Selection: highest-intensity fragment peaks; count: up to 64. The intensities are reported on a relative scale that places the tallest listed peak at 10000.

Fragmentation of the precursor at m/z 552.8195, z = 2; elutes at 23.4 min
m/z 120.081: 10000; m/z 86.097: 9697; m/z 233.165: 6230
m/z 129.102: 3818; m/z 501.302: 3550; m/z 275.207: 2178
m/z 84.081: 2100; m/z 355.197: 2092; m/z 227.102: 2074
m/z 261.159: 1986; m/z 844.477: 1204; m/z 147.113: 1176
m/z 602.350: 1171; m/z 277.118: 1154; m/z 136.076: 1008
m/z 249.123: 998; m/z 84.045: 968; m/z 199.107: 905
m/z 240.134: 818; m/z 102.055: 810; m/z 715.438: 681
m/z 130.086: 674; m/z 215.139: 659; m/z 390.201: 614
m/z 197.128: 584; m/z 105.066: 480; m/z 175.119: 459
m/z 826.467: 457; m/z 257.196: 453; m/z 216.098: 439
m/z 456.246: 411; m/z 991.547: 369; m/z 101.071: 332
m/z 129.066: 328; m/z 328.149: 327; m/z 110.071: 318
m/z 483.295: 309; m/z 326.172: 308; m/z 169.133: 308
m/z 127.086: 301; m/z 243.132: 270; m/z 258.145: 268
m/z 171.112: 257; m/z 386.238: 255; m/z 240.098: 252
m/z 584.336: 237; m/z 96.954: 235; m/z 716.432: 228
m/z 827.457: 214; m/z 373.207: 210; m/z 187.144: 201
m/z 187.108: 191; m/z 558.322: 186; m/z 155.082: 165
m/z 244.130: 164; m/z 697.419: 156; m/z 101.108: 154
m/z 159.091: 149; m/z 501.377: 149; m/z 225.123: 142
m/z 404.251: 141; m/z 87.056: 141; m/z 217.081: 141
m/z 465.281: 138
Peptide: LFEITPEKK (0.99)
Modified residues: none; Elemental formula: C52H85N11O15; Backbone bonds with an ion: 8 of 8; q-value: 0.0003; Observed mass: 1103.624 Da; Order taken from the database: none
Fragment matches: Imm-F at 120.081 | Imm-L/I at 86.097 | a2 at 233.165 | y1-H2O at 129.102 | y4 at 501.302 | y2 at 275.207 | Imm-K-NH3 at 84.081 | PEK internal at 355.197 | PE internal at 227.102 | b2 at 261.159 | y7 at 844.477 | y1 at 147.113 | y5 at 602.350 | FE internal at 277.118 | FE-CO internal at 249.123 | Imm-E-H2O at 84.045 | TP internal at 199.107 | EK-H2O internal at 240.134 | Imm-E at 102.055 | y6 at 715.438 | y1-NH3 at 130.086 | IT internal at 215.139 | b3 at 390.201 | IT-H2O internal at 197.128 | y7-H2O at 826.467 | y2-H2O at 257.196 | TPEK internal at 456.246 | y8 at 991.547 | TPE internal at 328.149 | y4-H2O at 483.295 | EI internal at 243.132 | EK internal at 258.145 | TP-CO internal at 171.112 | y3-H2O at 386.238 | y5-H2O at 584.336 | y7-NH3 at 827.457 | IT-CO internal at 187.144 | y6-H2O at 697.419 | Imm-K at 101.108 | EI-H2O internal at 225.123 | y3 at 404.251

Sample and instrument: For digestion, trypsin was used. Fragmented using HCD.